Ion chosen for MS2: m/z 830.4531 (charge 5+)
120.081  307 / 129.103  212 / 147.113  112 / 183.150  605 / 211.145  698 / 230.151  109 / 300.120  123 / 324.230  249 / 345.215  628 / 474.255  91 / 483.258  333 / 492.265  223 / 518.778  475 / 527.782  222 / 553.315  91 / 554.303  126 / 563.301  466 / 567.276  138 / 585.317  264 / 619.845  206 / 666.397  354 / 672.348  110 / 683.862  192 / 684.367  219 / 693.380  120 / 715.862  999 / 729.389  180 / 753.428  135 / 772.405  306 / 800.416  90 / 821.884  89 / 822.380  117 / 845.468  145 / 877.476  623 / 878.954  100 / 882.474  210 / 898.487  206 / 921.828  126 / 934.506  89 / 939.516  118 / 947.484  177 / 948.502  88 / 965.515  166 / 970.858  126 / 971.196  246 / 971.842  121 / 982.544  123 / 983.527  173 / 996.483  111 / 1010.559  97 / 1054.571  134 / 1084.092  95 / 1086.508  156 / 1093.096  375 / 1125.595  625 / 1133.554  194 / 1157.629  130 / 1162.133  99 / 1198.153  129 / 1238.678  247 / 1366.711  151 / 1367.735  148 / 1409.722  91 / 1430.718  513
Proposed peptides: {"ERLPGISETAAIFAGVDVTKEPIPIIPTVHYNM(ox)GGIPTK": 0.90}
Modified residues: oxidation on M33; Elemental formula: C188H303N47O56S; Monoisotopic mass: 4147.2028 Da; Error: +6.3 ppm; Intensity explained: 84%; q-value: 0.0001; From protein: Succinate dehydrogenase [ubiquinone] flavoprotein subunit, mitochondrial (SDH1, Q00711); Residues: 369-407; Protein's organism: Saccharomyces cerevisiae; Order not shown by the fragments: E1-G5, A14-E21, P22-I23, P24-I25, P27-V29, Y31-I36, P37-T38
Matched peaks: 147.113 y1; 345.215 y3; 996.483 y9; 1133.554 y10; 567.276 y10++; 1430.718 y13; 715.862 y13++; 772.405 y14++; 877.476 y16++; 585.317 y16+++; 982.544 y18++; 921.828 y26+++; 970.858 y27+++; 553.315 b5; 666.397 b6; 753.428 b7; 882.474 b8; 983.527 b9; 492.265 b9++; 1054.571 b10; 527.782 b10++; 1125.595 b11; 563.301 b11++; 1238.678 b12; 619.845 b12++; 693.380 b13++; 1093.096 b21++; 1198.153 b23++; 129.103 y1-H2O; 230.151 y2-H2O; 1366.711 y13-CH4SO; 683.862 y13-CH4SO++; 965.515 b9-H2O; 483.258 b9-H2O++; 518.778 b10-H2O++; 554.303 b11-H2O++; 1367.735 b13-H2O; 684.367 b13-H2O++; 1084.092 b21-H2O++; 183.150 LP-CO internal; 211.145 LP internal; 324.230 IPI internal; 120.081 immonium F; 971.196 y27+++ isotope

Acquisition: Species: Saccharomyces cerevisiae. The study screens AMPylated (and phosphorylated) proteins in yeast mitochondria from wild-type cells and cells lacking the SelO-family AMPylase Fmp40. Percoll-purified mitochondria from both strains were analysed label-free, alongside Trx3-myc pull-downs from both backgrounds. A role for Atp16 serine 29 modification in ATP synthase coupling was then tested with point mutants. Conditions of this sample: material: mitochondria; genotype: fmp40 deletion; method: Orbitrap Exploris 480, DDA positive mode. Digestion of the proteins employed trypsin. Fragmentation mode: HCD.